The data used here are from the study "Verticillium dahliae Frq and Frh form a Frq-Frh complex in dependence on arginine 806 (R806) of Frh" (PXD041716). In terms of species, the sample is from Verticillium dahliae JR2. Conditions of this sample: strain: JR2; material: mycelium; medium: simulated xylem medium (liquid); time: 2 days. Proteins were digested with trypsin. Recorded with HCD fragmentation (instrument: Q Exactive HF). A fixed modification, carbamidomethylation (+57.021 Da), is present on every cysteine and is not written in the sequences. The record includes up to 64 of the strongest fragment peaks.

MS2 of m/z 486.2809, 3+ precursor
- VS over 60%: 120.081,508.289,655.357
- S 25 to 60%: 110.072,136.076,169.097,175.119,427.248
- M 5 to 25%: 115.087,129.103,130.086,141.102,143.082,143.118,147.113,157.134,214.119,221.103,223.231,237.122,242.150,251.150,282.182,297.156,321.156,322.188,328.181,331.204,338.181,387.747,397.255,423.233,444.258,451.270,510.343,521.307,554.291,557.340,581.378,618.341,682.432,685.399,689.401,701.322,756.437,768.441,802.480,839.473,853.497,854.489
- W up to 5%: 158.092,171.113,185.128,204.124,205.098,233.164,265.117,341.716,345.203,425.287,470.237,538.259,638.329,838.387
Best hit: KKTYPALFGLYR
Reliability: 99%
Elemental formula: C71H109N17O16 | Precursor error: -2.0 ppm | Order not shown by the fragments: T3-Y4
Matched peaks: y1 175.119 | y2 338.181 | y3 451.270 | y4 508.289 | y5 655.357 | y5^2 328.181 | y6 768.441 | y7 839.473 | b2^2 129.103 | b4 521.307 | b6 689.401 | b6^2 345.203 | b7 802.480 | y1-17 158.092 | y2-17 321.156 | y5-17 638.329 | b3-17^2 171.113 | internal-PA-28 141.102 | internal-AL-28 157.134 | internal-PA 169.097 | internal-AL 185.128 | internal-FG 205.098 | internal-TY-28 237.122 | internal-TY 265.117 | internal-PAL 282.182 | imm. F 120.081 | imm. Y 136.076